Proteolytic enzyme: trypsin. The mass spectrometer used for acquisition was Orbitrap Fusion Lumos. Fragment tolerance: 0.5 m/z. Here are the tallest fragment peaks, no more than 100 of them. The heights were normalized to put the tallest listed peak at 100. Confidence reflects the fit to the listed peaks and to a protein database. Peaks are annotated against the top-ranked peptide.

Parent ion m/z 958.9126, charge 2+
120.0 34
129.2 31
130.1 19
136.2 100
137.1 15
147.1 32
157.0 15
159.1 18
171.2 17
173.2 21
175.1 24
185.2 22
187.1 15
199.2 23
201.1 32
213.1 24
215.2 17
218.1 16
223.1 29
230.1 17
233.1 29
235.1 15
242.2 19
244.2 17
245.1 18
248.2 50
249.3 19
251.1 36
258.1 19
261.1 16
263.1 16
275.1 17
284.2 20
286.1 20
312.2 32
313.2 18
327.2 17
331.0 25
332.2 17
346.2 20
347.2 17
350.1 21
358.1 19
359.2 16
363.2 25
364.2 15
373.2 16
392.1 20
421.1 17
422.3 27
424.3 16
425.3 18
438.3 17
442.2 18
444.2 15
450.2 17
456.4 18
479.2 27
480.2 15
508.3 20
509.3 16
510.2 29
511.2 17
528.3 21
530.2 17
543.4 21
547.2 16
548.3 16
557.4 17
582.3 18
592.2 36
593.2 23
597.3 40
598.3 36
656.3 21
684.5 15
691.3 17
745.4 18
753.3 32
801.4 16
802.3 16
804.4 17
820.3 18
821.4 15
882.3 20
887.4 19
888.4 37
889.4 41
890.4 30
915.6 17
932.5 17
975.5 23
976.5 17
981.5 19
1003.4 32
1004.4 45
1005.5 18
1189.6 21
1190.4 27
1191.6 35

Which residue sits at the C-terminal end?
Lysine (K)

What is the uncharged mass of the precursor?
Multiplying (m/z − 1.00728) by 2 gives a neutral mass of 1915.811 Da.

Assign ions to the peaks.
120.0 is Imm-F, 147.1 is y1, 159.1 is Imm-W, 223.1 is a2, 230.1 is y2-H2O, 233.1 is b2-H2O, 248.2 is y2, 251.1 is b2, 346.2 is b3-H2O or y3-NH3, 363.2 is y3, 364.2 is b3, 421.1 is b4, 510.2 is y4, 597.3 is y5, 801.4 is y7, 888.4 is y8, 1003.4 is y9, 1189.6 is y10

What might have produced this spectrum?
YSLGC(+57.02)FWDSGFSFDTK [0.99]